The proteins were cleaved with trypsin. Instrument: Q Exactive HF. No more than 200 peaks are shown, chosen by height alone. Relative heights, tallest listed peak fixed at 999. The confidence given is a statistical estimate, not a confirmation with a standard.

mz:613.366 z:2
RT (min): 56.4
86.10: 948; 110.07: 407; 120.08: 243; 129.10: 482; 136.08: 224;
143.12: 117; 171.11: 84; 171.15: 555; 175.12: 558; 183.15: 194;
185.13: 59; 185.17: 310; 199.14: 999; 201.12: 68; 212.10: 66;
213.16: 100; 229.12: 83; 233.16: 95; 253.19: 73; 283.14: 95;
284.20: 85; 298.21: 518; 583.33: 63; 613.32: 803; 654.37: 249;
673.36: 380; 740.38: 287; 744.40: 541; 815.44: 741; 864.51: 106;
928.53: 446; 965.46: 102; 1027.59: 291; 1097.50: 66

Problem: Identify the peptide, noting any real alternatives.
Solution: VVVIAAGGGLVDR (confidence 99%)

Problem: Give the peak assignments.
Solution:
y(1): 175.12
y(7): 673.36
y(8): 744.40
y(9): 815.44
y(10): 928.53
y(11): 1027.59
b(2): 199.14
b(3): 298.21
a(2): 171.15
int(GL-CO): 143.12
int(GL): 171.11
int(IA): 185.13
int(VI-CO): 185.17
int(VI): 213.16
int(VIA): 284.20
Imm-L/I: 86.10

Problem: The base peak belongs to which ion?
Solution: Peak at m/z 199.14, assigned b(2): the first 2 residues (VV), charge 1+.

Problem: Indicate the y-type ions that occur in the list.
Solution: y1, y7, y8, y9, y10 and y11.

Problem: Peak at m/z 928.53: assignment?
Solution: The ion y(10) accounts for m/z 928.53: the last 10 residues (IAAGGGLVDR), charge 1+.